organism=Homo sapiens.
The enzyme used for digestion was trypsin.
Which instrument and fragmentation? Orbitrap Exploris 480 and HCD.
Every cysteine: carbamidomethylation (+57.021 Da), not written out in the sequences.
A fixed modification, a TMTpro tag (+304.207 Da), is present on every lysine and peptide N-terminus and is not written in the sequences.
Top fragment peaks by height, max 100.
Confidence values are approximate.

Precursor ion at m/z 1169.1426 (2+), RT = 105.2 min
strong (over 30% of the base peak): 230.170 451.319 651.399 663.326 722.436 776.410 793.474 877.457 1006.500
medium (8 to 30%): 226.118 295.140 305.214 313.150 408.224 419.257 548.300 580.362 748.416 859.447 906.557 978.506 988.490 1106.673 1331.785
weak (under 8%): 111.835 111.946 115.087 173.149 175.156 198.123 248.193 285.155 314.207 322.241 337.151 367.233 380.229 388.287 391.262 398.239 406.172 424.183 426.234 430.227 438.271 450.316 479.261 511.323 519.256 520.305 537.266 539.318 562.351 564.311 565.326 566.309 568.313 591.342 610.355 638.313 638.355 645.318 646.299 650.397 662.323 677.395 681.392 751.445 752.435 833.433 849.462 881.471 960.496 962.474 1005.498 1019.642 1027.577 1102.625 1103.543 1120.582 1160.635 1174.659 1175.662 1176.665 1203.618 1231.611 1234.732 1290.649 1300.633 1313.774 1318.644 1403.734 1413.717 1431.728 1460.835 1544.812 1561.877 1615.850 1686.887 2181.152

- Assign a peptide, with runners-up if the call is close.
  NEDITEPQSILAAAEK
Reliability: near certain

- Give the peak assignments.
  198.12 → PQ-28 internal
226.12 → PQ internal
295.14 → PQS-18 internal
305.21 → intact tag
313.15 → PQS internal
314.21 → SIL internal
391.26 → a1
419.26 → b1
426.23 → PQSI internal
451.32 → y1
520.31 → a2
539.32 → PQSIL internal
548.30 → b2
562.35 → y2-18
580.36 → y2
610.36 → PQSILA internal
645.32 → b3-18
646.30 → b3-17
651.40 → y3
663.33 → b3
722.44 → y4
748.42 → a4
776.41 → b4
793.47 → y5
849.46 → a5
859.45 → b5-18
877.46 → b5
906.56 → y6
978.51 → a6
988.49 → b6-18
1006.50 → b6
1019.64 → y7
1103.54 → b7
1106.67 → y8
1160.64 → parent-17(2+)
1203.62 → a8
1231.61 → b8
1234.73 → y9
1290.65 → a9
1300.63 → b9-18
1313.77 → y10-18
1318.64 → b9
1331.79 → y10
1403.73 → a10
1413.72 → b10-18
1431.73 → b10
1460.84 → y11
1544.81 → b11
1561.88 → y12
1615.85 → b12
1686.89 → b13

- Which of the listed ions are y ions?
  y1, y2, y3, y4, y5, y6, y7, y8, y9, y10, y11 and y12.

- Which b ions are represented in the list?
  b1, b2, b3, b4, b5, b6, b7, b8, b9, b10, b11, b12 and b13.

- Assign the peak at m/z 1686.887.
  Peak at m/z 1686.887, assigned b13: the first 13 residues (NEDITEPQSILAA), charge 1+.

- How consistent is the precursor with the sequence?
  The calculated m/z comes out at 1169.1433, for an error of -0.6 ppm.